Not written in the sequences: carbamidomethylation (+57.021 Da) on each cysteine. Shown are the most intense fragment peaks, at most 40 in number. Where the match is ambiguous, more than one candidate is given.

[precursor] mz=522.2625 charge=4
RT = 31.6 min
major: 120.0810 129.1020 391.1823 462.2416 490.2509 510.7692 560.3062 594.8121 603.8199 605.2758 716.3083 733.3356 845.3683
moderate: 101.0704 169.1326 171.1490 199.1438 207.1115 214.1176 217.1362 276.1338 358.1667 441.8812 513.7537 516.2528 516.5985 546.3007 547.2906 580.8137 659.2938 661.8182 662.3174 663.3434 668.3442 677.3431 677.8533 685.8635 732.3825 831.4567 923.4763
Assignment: LMKIHGQDPVSFQDVKDE
Confidence in the match: probable, 90%
Mods: none | Elemental formula: C91H144N24O30S | Precursor mass error: +0.4 ppm | Explained intensity: 66% | Cleavages seen: 8 of 17 | Residues the ladder does not order: L1-D8, K16-E18
Fragment annotation: 101.0704: Imm-Q; 120.0810: Imm-F; 217.1362: a2; 276.1338: internal-FQ; 358.1667: y6-H2O^2; 391.1823: y3; 462.2416: b8^2; 490.2509: y4; 510.7692: b9^2; 560.3062: b10^2; 594.8121: b11-H2O^2; 603.8199: b11^2; 605.2758: y5; 668.3442: b12-H2O^2; 716.3083: y6-NH3; 732.3825: b13-H2O^2; 733.3356: y6; 923.4763: b8

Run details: The sample: run type: standard. Precursors were fragmented using HCD. These are synthetic peptides, not a digest.